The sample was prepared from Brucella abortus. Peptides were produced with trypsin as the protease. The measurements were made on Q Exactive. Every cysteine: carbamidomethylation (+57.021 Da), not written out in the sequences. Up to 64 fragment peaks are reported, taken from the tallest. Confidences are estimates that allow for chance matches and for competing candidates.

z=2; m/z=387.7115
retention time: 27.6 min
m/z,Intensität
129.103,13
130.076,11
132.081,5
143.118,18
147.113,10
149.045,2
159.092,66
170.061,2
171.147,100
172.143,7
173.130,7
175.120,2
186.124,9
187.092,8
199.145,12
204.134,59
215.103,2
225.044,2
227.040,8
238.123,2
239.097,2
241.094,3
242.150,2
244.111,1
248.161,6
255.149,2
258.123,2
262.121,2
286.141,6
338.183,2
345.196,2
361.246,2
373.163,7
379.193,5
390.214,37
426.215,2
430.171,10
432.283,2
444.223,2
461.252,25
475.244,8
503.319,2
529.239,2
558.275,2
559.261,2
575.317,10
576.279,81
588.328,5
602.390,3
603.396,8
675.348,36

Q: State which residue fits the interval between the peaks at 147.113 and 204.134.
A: gap=57.021; residue=glycine (G); residue mass=57.021

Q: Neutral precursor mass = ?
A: 773.408 Da, from (m/z − 1.00728) × 2.

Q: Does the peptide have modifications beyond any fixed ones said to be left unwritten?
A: Modifications to report: none.

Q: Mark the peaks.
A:
* 129.103 = y1-H2O
* 147.113 = y1
* 159.092 = imm W
* 171.147 = a2
* 186.124 = y2-H2O
* 199.145 = b2
* 204.134 = y2
* 215.103 = int VD
* 244.111 = int WG
* 258.123 = int AW
* 286.141 = int VDA
* 390.214 = y3
* 430.171 = int DAWG
* 444.223 = y4-NH3
* 461.252 = y4
* 576.279 = y5
* 675.348 = y6

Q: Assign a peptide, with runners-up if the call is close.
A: VVDAWGK
Certainty: confident
Runners-up: n/a

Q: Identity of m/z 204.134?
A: The signal at m/z 204.134 is annotated y2: the last 2 residues (GK), charge 1+.